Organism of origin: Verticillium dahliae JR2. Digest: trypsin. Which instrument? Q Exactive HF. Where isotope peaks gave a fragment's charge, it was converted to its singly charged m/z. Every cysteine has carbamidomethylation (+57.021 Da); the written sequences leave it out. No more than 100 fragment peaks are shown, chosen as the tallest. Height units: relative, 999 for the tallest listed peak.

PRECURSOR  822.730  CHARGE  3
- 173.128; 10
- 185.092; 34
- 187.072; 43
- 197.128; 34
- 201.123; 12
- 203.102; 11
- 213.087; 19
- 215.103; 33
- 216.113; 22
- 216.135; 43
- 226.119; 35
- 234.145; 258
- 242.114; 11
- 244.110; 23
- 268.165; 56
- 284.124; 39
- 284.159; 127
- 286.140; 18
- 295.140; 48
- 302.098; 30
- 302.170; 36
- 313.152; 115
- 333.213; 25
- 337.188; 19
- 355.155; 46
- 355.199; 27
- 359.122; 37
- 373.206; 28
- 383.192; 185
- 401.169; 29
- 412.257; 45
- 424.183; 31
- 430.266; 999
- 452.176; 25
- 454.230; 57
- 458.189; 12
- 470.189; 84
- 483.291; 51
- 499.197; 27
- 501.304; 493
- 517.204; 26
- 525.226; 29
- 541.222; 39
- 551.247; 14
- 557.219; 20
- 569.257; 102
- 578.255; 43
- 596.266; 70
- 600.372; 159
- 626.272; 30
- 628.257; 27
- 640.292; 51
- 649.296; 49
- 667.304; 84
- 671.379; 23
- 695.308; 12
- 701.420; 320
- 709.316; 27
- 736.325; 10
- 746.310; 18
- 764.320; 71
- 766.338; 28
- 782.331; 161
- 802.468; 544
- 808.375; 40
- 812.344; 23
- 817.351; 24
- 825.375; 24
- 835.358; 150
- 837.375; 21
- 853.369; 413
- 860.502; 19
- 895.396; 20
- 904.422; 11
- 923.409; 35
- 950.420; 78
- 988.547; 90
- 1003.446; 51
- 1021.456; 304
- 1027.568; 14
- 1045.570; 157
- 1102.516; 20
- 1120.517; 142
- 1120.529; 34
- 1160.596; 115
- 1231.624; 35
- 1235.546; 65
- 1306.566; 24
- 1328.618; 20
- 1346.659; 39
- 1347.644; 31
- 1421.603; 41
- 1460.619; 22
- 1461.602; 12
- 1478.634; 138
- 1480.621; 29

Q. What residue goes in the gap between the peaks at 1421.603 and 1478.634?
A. The separation is 57.031, consistent with glycine (G) at residue mass 57.021.

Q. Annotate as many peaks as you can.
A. 173.128 int. TV-CO, 185.092 int. SP, 187.072 int. DA, 197.128 int. PV, 201.123 int. TV, 203.102 int. TT, 213.087 int. PD, 215.103 int. VD, 216.113 int. GW-CO, 216.135 y2-H2O, 226.119 b3, 234.145 y2, 244.110 int. GW, 268.165 int. PAV, 284.124 int. PDA, 284.159 int. PVS, 286.140 int. AVD, 295.140 b4-H2O, 302.098 int. DAD, 302.170 int. TTV, 313.152 b4, 333.213 y3, 355.199 int. APVS, 359.122 int. DADG, 373.206 int. TTVA, 383.192 int. PAVD, 401.169 int. VDAD, 412.257 y4-H2O, 430.266 y4, 454.230 int. PAVDA, 470.189 int. PDAAD, 483.291 y5-H2O, 501.304 y5, 525.226 b6, 541.222 int. PDAADA, 569.257 int. PAVDAD, 578.255 b7-H2O, 596.266 b7, 600.372 y6, 649.296 b8-H2O, 667.304 b8, 701.420 y7, 764.320 b9-H2O, 782.331 b9, 802.468 y8, 825.375 a10, 835.358 b10-H2O, 853.369 b10, 950.420 b11, 988.547 y9, 1003.446 b12-H2O, 1021.456 b12, 1027.568 y10-H2O, 1045.570 y10, 1102.516 b13-H2O, 1120.529 b13, 1160.596 y11, 1231.624 y12, 1235.546 b14, 1346.659 y13, 1421.603 b16, 1460.619 b17-H2O, 1478.634 b17

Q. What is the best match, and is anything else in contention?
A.
- GPASPDAADAPAVDADGWTTVAPVSK - 0.99